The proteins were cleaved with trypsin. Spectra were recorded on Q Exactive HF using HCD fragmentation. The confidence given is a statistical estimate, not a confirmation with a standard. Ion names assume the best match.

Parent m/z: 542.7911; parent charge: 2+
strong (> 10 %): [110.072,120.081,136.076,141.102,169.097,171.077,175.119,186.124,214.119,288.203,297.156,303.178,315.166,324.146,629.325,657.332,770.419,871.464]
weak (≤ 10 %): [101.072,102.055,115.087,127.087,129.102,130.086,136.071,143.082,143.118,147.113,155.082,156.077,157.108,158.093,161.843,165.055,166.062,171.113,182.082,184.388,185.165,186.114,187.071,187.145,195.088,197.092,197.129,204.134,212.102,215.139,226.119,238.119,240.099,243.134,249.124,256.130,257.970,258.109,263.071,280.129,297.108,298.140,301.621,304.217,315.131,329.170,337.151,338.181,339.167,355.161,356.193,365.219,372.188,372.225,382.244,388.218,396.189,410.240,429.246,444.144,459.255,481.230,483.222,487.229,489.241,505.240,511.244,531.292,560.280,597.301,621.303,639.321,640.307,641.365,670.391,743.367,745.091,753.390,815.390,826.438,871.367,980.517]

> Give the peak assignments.
y1+ +R (175.119), y2+ +Q (303.178), y4+ +GE (489.241), y5+ +A (560.280), y6+ +P (657.332), y6++ (329.170), y7+ +L (770.419), y8+ +T (871.464), b2+ +NV (214.119), b3+ +T (315.166), y1-H2O+ (157.108), y1-NH3+ (158.093), y6-H2O+ (639.321), y6-NH3+ (640.307), y7-NH3+ (753.390), b2-NH3+ (197.092), b3-H2O+ (297.156), b3-NH3+ (298.140), b4-H2O+ (410.240), a2+ (186.124), int. PA-CO (141.102), int. PA (169.097), int. GE (187.071), int. TL-CO (187.145), int. TL-H2O (197.129), int. TL (215.139), int. PAG (226.119), int. EQ-H2O (240.099), int. EQ (258.109), int. GEQ (315.131), int. PAGE (355.161), int. PAGEQ (483.222), Imm-Q (101.072), Imm-E (102.055)

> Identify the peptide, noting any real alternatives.
NVTLPAGEQR
Reliability: almost certain, 99%
Close rivals: -

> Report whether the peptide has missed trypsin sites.
Missed cleavages: none.